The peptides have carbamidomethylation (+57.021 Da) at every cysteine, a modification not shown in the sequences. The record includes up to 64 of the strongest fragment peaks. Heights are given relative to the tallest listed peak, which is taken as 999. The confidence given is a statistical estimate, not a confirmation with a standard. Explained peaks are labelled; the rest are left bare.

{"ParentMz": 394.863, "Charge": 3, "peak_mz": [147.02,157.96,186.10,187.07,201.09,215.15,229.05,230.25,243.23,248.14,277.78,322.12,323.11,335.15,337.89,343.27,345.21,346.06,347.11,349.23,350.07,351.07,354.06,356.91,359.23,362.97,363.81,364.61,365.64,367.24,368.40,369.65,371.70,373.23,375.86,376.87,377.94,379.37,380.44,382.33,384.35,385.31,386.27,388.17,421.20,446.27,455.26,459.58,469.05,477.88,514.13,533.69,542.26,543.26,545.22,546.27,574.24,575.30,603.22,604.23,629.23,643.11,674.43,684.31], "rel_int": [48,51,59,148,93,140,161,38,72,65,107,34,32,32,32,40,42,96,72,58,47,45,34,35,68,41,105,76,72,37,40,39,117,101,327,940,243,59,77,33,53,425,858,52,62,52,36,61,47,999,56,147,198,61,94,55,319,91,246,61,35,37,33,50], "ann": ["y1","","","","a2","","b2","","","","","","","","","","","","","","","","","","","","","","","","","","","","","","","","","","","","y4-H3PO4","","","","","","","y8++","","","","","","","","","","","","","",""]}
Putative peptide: DLKVDQLGS[+79.9663]K, probability 0.80; alternatively DIQVSS[+79.9663]GGVLK, probability 0.15
More than one sequence is compatible with the scan.
Observed mass: 1181.567 Da

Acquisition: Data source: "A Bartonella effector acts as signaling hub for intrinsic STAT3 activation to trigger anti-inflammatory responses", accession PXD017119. Material from Mus musculus was analysed. The sample: strain: JAWS II; extract: TiO2 phosphopeptide enrichment. For these measurements the instrument was LTQ Orbitrap Elite. Fragment masses are of low resolution, good to about 0.5 m/z.